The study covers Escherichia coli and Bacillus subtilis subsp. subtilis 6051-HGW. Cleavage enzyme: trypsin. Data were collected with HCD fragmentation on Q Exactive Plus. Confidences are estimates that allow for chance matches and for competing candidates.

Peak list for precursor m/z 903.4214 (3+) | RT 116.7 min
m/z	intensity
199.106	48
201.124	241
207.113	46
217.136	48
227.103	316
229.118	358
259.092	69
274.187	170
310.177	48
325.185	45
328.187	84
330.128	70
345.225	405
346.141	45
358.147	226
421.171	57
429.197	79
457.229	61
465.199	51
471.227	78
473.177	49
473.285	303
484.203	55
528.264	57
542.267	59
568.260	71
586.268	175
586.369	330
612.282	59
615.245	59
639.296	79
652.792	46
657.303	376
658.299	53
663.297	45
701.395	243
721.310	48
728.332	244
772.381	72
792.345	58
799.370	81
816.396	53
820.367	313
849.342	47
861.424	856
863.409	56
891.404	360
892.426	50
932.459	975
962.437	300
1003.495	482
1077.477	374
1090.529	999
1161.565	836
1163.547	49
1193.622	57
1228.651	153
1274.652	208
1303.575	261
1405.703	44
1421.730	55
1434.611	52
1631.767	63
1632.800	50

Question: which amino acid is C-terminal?
Arginine, i.e. R.

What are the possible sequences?
EVVEEAYAADPEMIASAAC[Carbamidomethyl]DIQAVR (prob. 0.98)

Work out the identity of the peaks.
274.187 [y2]; 345.225 [y3]; 473.285 [y4]; 586.369 [y5]; 701.395 [y6]; 861.424 [y7]; 932.459 [y8]; 1003.495 [y9]; 1090.529 [y10]; 1161.565 [y11]; 1274.652 [y12]; 1405.703 [y13]; 1631.767 [y15]; 816.396 [y15(2+)]; 229.118 [b2]; 328.187 [b3]; 457.229 [b4]; 586.268 [b5]; 657.303 [b6]; 820.367 [b7]; 891.404 [b8]; 962.437 [b9]; 1077.477 [b10]; 1303.575 [b12]; 1434.611 [b13]; 310.177 [b3-H2O]; 568.260 [b5-H2O]; 639.296 [b6-H2O]; 201.124 [a2]; 863.409 [a8]; 199.106 [internal PE-CO]; 227.103 [internal PE]; 259.092 [internal EE]; 330.128 [internal EEA]; 421.171 [internal YAAD]; 429.197 [internal VEEA]; 471.227 [internal PEMI]; 542.267 [internal PEMIA]

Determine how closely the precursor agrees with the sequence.
The mass error is -1.7 ppm, as the calculated m/z is 903.4229.